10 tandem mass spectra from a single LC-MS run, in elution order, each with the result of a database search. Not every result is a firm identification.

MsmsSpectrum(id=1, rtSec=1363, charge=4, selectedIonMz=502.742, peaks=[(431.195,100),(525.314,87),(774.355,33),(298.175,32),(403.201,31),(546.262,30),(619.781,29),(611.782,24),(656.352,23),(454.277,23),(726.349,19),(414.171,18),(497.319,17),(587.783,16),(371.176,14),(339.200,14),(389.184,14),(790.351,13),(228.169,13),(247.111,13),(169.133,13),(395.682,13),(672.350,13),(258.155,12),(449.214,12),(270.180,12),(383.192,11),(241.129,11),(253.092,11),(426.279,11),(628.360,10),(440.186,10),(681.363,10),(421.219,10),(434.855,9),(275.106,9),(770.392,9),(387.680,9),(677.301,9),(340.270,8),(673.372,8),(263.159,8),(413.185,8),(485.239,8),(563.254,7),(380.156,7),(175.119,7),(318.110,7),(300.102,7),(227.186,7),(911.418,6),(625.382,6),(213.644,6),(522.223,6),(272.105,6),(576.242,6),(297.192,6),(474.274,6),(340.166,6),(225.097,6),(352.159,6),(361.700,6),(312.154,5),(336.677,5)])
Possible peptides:
1. TRPVAM[Oxidation]NPVDHPMGGGE[Methyl]GR (medium, 80%)
Annotated peaks: 175.119 -> y1, 241.129 -> b2-17, 258.155 -> b2, 263.159 -> b5^2+, 312.154 -> internal PVD, 336.677 -> b6^2+, 352.159 -> internal VDH, 387.680 -> y8^2+, 426.279 -> a4, 449.214 -> internal PVDH, 454.277 -> b4, 497.319 -> a5, 525.314 -> b5, 546.262 -> y6, 563.254 -> y11^2+, 611.782 -> y12^2+, 672.350 -> b6, 677.301 -> y7, 774.355 -> y8, 911.418 -> y9

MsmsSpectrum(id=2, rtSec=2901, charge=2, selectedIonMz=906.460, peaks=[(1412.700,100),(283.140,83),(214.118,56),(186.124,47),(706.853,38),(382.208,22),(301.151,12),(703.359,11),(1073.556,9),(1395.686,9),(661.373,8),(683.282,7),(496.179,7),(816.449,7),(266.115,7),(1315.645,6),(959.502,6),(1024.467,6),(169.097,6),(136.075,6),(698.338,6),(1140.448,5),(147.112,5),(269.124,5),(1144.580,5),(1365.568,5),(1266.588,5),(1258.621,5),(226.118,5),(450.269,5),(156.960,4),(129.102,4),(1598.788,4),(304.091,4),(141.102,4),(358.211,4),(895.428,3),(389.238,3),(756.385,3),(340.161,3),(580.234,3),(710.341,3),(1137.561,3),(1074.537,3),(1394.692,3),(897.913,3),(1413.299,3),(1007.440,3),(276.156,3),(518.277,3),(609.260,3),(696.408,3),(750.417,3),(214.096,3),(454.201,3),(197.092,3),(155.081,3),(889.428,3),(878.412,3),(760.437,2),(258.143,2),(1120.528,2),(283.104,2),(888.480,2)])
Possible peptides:
1. NVSVPGNANE[Methyl]LNAELEK (fairly high, 90%)
Modifications: methylation on E10
Annotated peaks: 129.102 -> y1-18, 147.112 -> y1, 155.081 -> internal PG, 186.124 -> a2, 197.092 -> b2-17, 214.118 -> b2, 258.143 -> y2-18, 269.124 -> internal PGN, 276.156 -> y2, 283.140 -> b3-18, 301.151 -> b3, 340.161 -> internal PGNA, 382.208 -> b4-18, 389.238 -> y3, 454.201 -> internal PGNAN, 518.277 -> y4, 698.338 -> y13-17^2+, 703.359 -> y6, 706.853 -> y13^2+, 756.385 -> y14^2+, 816.449 -> y7, 959.502 -> y8, 1073.556 -> y9, 1144.580 -> y10, 1258.621 -> y11, 1315.645 -> y12, 1394.692 -> y13-18, 1395.686 -> y13-17, 1412.700 -> y13, 1598.788 -> y15

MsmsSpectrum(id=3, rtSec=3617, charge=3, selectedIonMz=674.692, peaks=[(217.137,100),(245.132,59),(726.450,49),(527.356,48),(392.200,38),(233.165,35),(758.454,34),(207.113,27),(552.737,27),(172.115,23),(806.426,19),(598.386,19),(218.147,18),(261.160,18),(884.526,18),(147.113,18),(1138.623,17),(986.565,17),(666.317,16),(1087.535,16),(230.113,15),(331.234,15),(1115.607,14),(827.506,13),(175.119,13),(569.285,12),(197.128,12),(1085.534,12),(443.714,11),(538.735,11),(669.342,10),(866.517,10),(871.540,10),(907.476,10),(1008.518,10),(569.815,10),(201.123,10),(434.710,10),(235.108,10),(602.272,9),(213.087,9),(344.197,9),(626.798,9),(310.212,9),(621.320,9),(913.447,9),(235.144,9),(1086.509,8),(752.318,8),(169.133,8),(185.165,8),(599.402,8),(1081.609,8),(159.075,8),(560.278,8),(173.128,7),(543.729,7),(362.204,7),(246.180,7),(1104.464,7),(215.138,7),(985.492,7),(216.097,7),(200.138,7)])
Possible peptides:
1. MIFITAGMGGGTGTGAAPVIAK via the M+1 peak (fairly high, 90%)
Modifications: none
Annotated peaks: 147.113 -> y1, 159.075 -> internal GT, 169.133 -> internal PV-28, 197.128 -> internal PV, 200.138 -> y2-18, 201.123 -> y2-17, 215.138 -> internal IT, 216.097 -> internal GGT, 217.137 -> a2, 218.147 -> y2, 230.113 -> internal TAG, 233.165 -> internal IF-28, 245.132 -> b2, 261.160 -> internal IF, 310.212 -> internal PVI, 331.234 -> y3, 344.197 -> internal FIT-18, 362.204 -> internal FIT, 392.200 -> b3, 527.356 -> y5, 569.815 -> y14-18^2+, 598.386 -> y6, 726.450 -> y8, 806.426 -> y19-18^2+, 827.506 -> y9, 866.517 -> y10-18, 884.526 -> y10, 1081.609 -> y13-18, 1138.623 -> y14-18

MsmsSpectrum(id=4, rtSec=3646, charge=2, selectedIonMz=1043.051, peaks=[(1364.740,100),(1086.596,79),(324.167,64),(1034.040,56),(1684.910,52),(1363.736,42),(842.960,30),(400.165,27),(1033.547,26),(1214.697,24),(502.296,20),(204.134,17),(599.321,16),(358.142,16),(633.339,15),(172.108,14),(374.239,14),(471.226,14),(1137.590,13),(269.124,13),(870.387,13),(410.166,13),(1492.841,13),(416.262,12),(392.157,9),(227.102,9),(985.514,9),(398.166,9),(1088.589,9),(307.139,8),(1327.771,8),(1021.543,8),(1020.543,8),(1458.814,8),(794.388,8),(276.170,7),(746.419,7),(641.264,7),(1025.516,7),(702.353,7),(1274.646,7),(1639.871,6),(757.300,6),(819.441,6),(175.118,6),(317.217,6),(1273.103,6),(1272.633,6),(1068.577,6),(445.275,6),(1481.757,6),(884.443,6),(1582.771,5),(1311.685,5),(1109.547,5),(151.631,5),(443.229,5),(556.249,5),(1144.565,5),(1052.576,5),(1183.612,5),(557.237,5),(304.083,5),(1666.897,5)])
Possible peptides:
1. GGPGMPEMLKPTAAIMGAGLGK via the M+1 peak (fairly high, 90%)
Modifications: none
Annotated peaks: 204.134 -> y2, 227.102 -> internal PE, 269.124 -> b4, 317.217 -> y3, 358.142 -> internal MPE, 374.239 -> y4, 400.165 -> b5, 445.275 -> y5, 471.226 -> internal PEML, 502.296 -> y6, 599.321 -> internal PEMLK, 633.339 -> y7, 746.419 -> y8, 757.300 -> b8, 842.960 -> y17^2+, 870.387 -> b9, 884.443 -> b19^2+, 985.514 -> y20^2+, 1068.577 -> y12-18, 1086.596 -> y12, 1214.697 -> y13, 1327.771 -> y14, 1458.814 -> y15, 1582.771 -> b16, 1666.897 -> y17-18, 1684.910 -> y17

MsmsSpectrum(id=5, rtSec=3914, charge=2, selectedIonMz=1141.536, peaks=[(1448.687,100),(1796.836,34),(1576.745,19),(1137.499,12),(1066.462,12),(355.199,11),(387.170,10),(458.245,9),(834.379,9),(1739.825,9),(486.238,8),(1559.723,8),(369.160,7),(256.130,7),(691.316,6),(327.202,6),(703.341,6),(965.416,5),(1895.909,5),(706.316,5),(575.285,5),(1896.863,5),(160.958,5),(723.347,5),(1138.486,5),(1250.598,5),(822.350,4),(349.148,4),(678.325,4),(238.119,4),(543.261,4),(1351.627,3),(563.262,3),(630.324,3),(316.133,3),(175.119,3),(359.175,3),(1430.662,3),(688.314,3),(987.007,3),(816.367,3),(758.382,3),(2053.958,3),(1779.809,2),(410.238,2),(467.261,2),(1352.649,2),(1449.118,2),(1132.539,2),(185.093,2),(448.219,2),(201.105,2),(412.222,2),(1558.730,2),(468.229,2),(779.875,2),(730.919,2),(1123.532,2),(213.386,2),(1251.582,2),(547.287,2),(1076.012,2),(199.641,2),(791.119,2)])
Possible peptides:
1. MPSAVGYQPTLATE[Methyl]MGAMQER (fairly high, 90%)
Modifications: methylation on E14
Annotated peaks: 175.119 -> y1, 185.093 -> internal PS, 201.105 -> a2, 238.119 -> internal PSA-18, 256.130 -> internal PSA, 316.133 -> b3, 349.148 -> internal GYQ, 355.199 -> internal PSAV, 359.175 -> a4, 369.160 -> b4-18, 387.170 -> b4, 412.222 -> internal PSAVG, 448.219 -> internal VGYQ, 458.245 -> a5, 468.229 -> b5-18, 486.238 -> b5, 543.261 -> b6, 563.262 -> y4, 575.285 -> internal PSAVGY, 678.325 -> a7, 688.314 -> b7-18, 691.316 -> y6, 706.316 -> b7, 779.875 -> y14-18^2+, 816.367 -> b8-18, 822.350 -> y7, 834.379 -> b8, 965.416 -> y8, 1066.462 -> y9, 1076.012 -> y20^2+, 1132.539 -> precursor-18^2+, 1137.499 -> y10, 1250.598 -> y11, 1351.627 -> y12, 1430.662 -> y13-18, 1448.687 -> y13, 1558.730 -> y14-18, 1559.723 -> y14-17, 1576.745 -> y14, 1739.825 -> y15, 1779.809 -> y16-17, 1796.836 -> y16, 1895.909 -> y17, 2053.958 -> y19

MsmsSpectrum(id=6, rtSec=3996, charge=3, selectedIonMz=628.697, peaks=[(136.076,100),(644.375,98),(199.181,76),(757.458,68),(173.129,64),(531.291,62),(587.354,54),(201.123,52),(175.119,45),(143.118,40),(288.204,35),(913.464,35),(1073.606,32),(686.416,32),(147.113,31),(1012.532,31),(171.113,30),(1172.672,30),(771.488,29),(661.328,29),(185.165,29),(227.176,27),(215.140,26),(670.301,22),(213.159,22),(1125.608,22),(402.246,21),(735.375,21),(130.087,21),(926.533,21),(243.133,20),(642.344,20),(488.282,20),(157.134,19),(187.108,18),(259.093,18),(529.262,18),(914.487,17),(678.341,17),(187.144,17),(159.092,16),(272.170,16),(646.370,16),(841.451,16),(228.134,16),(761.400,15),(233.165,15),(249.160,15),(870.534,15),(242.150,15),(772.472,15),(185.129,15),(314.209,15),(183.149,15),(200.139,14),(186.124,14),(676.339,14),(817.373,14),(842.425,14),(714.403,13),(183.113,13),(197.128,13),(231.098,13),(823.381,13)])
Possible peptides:
1. AVAELKN[Deamidated]GEVLLLENLR via the M+2 peak (fairly high, 90%)
Modifications: deamidation on N7
Annotated peaks: 143.118 -> a2, 171.113 -> b2, 175.119 -> y1, 242.150 -> b3, 288.204 -> y2, 402.246 -> y3, 531.291 -> y4, 644.375 -> y5, 757.458 -> y6, 870.534 -> y7, 913.464 -> b9, 1012.532 -> b10, 1125.608 -> b11

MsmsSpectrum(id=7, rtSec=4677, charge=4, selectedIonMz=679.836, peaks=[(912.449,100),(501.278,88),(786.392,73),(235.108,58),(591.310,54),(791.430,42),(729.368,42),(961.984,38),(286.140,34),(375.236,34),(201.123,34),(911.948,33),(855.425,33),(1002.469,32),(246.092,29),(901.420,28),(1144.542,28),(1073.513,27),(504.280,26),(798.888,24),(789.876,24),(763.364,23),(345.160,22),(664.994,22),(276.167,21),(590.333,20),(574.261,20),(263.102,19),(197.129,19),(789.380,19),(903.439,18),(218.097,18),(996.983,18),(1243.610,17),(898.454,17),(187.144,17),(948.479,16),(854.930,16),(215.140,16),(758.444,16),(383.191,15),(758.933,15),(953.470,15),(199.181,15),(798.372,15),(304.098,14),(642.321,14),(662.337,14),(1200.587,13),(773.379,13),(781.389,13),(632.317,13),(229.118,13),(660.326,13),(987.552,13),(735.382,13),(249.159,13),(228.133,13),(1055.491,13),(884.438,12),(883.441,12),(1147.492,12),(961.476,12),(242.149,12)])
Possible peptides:
1. NMVTGAAQMDGAILVVAATDGPMPQTR via the M+1 peak (high, 98%)
Modifications: none
Annotated peaks: 218.097 -> a2, 242.149 -> internal GAI, 246.092 -> b2, 276.167 -> y2, 304.098 -> internal MDG, 345.160 -> b3, 501.278 -> y4, 574.261 -> b6, 632.317 -> y5, 729.368 -> y6, 786.392 -> y7, 901.420 -> y8, 1002.469 -> y9, 1055.491 -> y10-18, 1073.513 -> y10, 1144.542 -> y11, 1147.492 -> b12, 1243.610 -> y12

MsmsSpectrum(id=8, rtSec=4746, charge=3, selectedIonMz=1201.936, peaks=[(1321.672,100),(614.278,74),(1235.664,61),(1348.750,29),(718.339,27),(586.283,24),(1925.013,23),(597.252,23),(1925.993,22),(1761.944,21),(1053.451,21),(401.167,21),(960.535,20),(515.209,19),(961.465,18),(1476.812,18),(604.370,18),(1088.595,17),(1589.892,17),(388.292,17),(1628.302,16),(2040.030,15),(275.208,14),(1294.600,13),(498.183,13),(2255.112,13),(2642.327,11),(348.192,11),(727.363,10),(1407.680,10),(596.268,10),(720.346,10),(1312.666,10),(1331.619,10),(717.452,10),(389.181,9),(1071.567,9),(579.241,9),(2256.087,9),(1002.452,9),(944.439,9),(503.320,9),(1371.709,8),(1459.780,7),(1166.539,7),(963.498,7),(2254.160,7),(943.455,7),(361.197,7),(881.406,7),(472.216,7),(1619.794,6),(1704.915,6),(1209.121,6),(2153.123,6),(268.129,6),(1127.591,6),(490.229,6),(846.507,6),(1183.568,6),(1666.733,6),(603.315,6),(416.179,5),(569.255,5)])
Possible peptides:
1. SFLPTSDNVPQYTLDYGDLQIFQNEITDIKK via the M+1 peak (high, 99%)
Modifications: none
Annotated peaks: 275.208 -> y2, 348.192 -> b3, 388.292 -> y3, 389.181 -> internal PQY, 401.167 -> internal PTSD, 416.179 -> internal SDNV, 490.229 -> internal PQYT, 503.320 -> y4, 515.209 -> internal PTSDN, 603.315 -> internal PQYTL, 604.370 -> y5, 614.278 -> internal PTSDNV, 717.452 -> y6, 718.339 -> internal PQYTLD, 943.455 -> b9-18, 944.439 -> b9-17, 960.535 -> y8, 961.465 -> b9, 1071.567 -> y9-17, 1088.595 -> y9, 1127.591 -> y19^2+, 1209.121 -> y20^2+, 1235.664 -> y10, 1312.666 -> y22-18^2+, 1321.672 -> y22^2+, 1331.619 -> b12-18, 1348.750 -> y11, 1459.780 -> y12-17, 1476.812 -> y12, 1589.892 -> y13, 1619.794 -> y28-17^2+, 1628.302 -> y28^2+, 1704.915 -> y14, 1761.944 -> y15, 1925.013 -> y16, 2040.030 -> y17, 2153.123 -> y18, 2254.160 -> y19, 2642.327 -> y22

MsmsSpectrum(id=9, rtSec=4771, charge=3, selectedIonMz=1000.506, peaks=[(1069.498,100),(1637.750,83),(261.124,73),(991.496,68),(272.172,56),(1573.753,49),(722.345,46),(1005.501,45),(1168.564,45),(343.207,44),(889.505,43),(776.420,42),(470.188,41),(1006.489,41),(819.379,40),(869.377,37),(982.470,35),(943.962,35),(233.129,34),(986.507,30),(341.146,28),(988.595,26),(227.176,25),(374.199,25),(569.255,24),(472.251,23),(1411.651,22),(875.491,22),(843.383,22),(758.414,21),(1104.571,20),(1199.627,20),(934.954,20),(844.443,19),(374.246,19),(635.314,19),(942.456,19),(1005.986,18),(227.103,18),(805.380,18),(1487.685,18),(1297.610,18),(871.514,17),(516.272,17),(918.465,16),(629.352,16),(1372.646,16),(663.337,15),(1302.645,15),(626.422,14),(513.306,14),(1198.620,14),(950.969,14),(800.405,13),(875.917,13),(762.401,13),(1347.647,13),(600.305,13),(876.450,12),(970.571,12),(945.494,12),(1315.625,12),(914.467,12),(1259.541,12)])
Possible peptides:
1. ILFVSSELVPYLPENEVSLM[Oxidation]SYEAPR via the M+1 peak (high, 99%)
Modifications: oxidation on M20
Annotated peaks: 227.103 -> internal PE, 227.176 -> b2, 233.129 -> internal PY-28, 261.124 -> internal PY, 272.172 -> y2, 341.146 -> internal PEN, 343.207 -> y3, 374.246 -> b3, 470.188 -> internal PENE, 472.251 -> y4, 569.255 -> internal PENEV, 600.305 -> internal PYLPE, 635.314 -> y5, 722.345 -> y6, 758.414 -> b7-18, 776.420 -> b7, 805.380 -> y7-64, 819.379 -> y14^2+, 869.377 -> y7, 875.917 -> y15^2+, 889.505 -> b8, 918.465 -> y8-64, 970.571 -> b9-18, 982.470 -> y8, 1005.501 -> y9-64, 1005.986 -> y17^2+, 1006.489 -> y17^2+ iso1, 1069.498 -> y9, 1104.571 -> y10-64, 1168.564 -> y10, 1297.610 -> y11, 1347.647 -> y12-64, 1411.651 -> y12, 1573.753 -> y14-64, 1637.750 -> y14

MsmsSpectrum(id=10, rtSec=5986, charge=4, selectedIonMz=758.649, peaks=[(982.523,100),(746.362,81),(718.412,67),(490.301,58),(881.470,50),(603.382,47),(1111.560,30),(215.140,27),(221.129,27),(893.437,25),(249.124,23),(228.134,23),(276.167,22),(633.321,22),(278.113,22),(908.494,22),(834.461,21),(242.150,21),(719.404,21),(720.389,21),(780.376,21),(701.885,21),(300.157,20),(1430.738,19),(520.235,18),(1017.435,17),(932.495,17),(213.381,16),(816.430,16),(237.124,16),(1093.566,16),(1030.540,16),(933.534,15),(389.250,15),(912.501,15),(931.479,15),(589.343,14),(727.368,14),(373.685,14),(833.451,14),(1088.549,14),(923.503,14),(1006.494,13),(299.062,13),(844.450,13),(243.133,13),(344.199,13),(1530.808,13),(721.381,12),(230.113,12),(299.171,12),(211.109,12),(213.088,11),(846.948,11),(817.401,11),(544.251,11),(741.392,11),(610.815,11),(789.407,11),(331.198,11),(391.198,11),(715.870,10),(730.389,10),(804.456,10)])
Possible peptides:
1. FTIQEGLDAIKDVVYNLETYDITTIR via the M+1 peak (fairly high, 85%)
Modifications: none
Annotated peaks: 221.129 -> a2, 249.124 -> b2, 300.157 -> internal EGL, 344.199 -> b3-18, 389.250 -> y3, 391.198 -> internal YNL, 490.301 -> y4, 603.382 -> y5, 715.870 -> b13^2+, 718.412 -> y6, 789.407 -> b7, 846.948 -> b15^2+, 881.470 -> y7, 982.523 -> y8, 1088.549 -> b10, 1093.566 -> y9-18, 1111.560 -> y9, 1430.738 -> b13

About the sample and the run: Derived from Maribacter sp. MAR_2009_72. Experimental condition: strain: MAR_2009_72 (DSM 29384); material: cells; medium: HaHa_100V with 0.3 g/L casamino acids; treatment: galactose; dose: 2 g/L; time: harvest at OD600 0.25. Proteins were proteolysed with trypsin. Acquisition: HCD on Q Exactive HF.